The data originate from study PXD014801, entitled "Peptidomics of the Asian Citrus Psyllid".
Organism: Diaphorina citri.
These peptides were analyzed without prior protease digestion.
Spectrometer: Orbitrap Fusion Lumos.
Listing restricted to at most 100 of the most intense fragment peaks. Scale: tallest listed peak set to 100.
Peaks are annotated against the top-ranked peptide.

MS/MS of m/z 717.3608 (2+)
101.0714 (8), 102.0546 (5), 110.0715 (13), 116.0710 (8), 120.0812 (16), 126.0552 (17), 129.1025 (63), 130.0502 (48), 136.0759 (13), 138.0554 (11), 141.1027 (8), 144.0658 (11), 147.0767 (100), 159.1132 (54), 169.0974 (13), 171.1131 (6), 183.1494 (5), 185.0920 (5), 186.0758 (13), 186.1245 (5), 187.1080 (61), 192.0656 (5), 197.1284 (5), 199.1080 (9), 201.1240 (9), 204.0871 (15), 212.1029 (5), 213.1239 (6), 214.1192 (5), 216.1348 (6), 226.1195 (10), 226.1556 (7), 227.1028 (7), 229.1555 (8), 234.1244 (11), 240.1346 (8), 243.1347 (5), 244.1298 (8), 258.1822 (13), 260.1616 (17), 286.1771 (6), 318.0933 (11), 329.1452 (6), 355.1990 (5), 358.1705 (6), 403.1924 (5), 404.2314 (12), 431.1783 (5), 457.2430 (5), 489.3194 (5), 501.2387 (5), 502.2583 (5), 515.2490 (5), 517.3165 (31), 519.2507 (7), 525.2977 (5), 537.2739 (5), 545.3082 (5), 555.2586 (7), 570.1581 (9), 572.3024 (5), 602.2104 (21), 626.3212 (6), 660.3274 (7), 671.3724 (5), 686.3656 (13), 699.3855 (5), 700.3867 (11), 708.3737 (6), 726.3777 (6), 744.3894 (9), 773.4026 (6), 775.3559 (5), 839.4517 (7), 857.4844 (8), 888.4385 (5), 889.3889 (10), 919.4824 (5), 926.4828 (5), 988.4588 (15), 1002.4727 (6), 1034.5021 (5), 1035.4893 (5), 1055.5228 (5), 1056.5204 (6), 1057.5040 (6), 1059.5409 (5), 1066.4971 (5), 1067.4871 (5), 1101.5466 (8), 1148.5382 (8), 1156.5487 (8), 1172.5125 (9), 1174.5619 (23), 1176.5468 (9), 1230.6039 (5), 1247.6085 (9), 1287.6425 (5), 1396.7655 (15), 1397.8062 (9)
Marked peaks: 147.0767 = y1; 260.1616 = y2; 919.4824 = y8; 1034.5021 = y9; 1148.5382 = y10; 1247.6085 = y11; 187.1080 = b2; 286.1771 = b3; 515.2490 = b5; 744.3894 = b7; 857.4844 = b8; 1059.5409 = b10; 1174.5619 = b11; 1287.6425 = b12; 130.0502 = y1-17; 243.1347 = y2-17; 1230.6039 = y11-17; 169.0974 = b2-18; 626.3212 = b6-17; 726.3777 = b7-18; 839.4517 = b8-18; 926.4828 = b9-18; 1156.5487 = b11-18; 159.1132 = a2; 258.1822 = a3; 318.0933 = int(SDD); 329.1452 = int(VND); 358.1705 = int(NDK); 431.1783 = int(LSDD); 457.2430 = int(VNDK); 101.0714 = imm. Q
Candidates:
  SVVNDKTLSDDLQ	99%
Share of listed intensity explained: 43%
Bonds covered: 9 of 12
Precursor neutral mass: 1432.707 Da